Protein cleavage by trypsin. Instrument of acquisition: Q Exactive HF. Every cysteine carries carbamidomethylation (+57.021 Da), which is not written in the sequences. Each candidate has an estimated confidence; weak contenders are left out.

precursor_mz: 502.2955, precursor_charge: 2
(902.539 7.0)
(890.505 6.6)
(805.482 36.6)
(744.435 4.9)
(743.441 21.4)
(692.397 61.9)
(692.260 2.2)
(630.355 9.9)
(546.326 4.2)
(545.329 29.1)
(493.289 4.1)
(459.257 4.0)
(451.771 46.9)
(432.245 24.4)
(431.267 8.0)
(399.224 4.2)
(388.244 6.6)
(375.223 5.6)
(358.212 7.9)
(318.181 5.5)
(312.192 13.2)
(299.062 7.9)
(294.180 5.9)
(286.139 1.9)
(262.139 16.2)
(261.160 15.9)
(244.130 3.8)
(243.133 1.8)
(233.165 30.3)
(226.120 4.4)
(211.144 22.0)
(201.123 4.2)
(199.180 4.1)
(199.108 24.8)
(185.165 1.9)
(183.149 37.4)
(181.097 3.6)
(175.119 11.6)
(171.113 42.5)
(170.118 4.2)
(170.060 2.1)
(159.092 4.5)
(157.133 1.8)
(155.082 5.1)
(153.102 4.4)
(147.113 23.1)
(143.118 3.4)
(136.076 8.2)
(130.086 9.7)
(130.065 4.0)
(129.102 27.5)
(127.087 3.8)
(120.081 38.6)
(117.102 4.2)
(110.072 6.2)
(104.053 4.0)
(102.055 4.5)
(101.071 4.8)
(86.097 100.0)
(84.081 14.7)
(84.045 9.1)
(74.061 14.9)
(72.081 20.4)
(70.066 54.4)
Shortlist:
#1 TPLFLGLDK: very strong, 99%
Mods: none | Chemical formula: C48H78N10O13 | Mass error: +1.5 ppm | Share of listed intensity explained: 80% | Bond coverage: 8 of 8 | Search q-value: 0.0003 | Neutral mass: 1002.576 Da | Residues whose order the peaks leave open: none
Peak labels: 147.113 y1, 262.139 y2, 375.223 y3, 432.245 y4, 545.329 y5, 692.397 y6, 805.482 y7, 902.539 y8, 451.771 y8++, 199.108 b2, 312.192 b3, 459.257 b4, 129.102 y1-H2O, 130.086 y1-NH3, 244.130 y2-H2O, 181.097 b2-H2O, 294.180 b3-H2O, 74.061 a1, 171.113 a2, 431.267 a4, 493.289 prec-H2O++, 183.149 int PL-CO, 211.144 int PL, 233.165 int LF-CO, 261.160 int LF, 286.139 int GLD, 318.181 int FLG, 358.212 int PLF, 399.224 int LGLD, 70.066 immonium P, 84.081 immonium K-NH3, 86.097 immonium L/I, 120.081 immonium F